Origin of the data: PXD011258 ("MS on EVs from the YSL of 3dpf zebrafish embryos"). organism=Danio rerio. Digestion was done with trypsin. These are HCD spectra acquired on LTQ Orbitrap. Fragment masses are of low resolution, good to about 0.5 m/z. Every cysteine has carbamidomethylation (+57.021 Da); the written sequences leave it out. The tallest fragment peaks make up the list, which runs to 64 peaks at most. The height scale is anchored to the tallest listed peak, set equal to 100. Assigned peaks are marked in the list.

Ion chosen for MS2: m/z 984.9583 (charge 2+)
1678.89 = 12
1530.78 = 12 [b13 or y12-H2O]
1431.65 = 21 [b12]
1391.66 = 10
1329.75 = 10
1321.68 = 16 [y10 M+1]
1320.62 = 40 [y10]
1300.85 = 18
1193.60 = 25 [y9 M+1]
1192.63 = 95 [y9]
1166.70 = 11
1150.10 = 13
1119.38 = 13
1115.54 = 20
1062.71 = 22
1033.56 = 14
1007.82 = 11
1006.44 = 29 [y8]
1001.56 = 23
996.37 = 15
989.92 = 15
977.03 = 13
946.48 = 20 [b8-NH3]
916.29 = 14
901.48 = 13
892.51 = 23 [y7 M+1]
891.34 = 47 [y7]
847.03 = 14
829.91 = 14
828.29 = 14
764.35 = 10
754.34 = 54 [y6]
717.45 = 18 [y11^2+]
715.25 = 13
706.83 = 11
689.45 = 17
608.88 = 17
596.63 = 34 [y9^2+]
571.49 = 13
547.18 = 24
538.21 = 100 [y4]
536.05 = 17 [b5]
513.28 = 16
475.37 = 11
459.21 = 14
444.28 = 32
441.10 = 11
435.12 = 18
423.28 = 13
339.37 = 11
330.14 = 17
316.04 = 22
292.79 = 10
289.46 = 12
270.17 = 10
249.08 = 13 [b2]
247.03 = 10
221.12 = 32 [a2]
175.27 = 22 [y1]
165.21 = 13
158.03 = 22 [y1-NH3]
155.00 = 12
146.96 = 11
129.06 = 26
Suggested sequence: TFDGDLKWDHTDVTYR, probability 0.99
Molecular formula: C88H125N23O29
Explained intensity: 49%
Cleavages seen: 9 of 15
Organism: Danio rerio
Observed mass: 1967.902 Da
Order taken from the database: T1-F2, D3-D5, T11-D12, V13-Y15